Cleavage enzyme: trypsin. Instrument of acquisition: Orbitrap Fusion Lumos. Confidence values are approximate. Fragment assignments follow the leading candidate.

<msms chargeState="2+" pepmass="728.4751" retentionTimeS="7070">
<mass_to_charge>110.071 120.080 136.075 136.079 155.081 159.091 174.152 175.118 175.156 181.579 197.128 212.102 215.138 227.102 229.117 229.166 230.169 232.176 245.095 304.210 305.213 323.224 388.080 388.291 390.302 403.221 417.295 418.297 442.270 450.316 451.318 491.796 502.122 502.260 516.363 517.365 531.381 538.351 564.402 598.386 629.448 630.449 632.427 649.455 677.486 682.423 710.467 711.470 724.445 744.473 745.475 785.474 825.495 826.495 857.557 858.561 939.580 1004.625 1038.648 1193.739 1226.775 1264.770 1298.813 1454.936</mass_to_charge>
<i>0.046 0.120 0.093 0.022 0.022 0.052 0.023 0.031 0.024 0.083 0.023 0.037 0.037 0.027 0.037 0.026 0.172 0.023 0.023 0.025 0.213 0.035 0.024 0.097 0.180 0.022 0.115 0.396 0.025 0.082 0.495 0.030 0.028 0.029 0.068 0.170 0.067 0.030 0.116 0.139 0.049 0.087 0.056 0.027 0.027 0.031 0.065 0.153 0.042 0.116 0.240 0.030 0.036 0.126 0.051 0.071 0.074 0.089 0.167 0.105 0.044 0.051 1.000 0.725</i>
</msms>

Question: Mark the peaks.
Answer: 451.32: y1+, 564.40: y2+, 711.47: y3+, 826.50: y4+, 939.58: y5+, 1038.65: y6+, 418.30: b1+, 517.37: b2+, 630.45: b3+, 745.48: b4+, 390.30: a1+, 120.08: immonium F, 305.21: whole tag

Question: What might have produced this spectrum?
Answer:
- (tmtpro)-IVLDFLK(tmtpro) (0.99)

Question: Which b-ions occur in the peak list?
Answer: b1, b2, b3 and b4.

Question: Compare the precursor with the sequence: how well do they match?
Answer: -0.1 ppm, based on a calculated m/z of 728.4752.

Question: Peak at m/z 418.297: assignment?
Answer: m/z 418.297 = b1+; the first residue (I), charge 1+.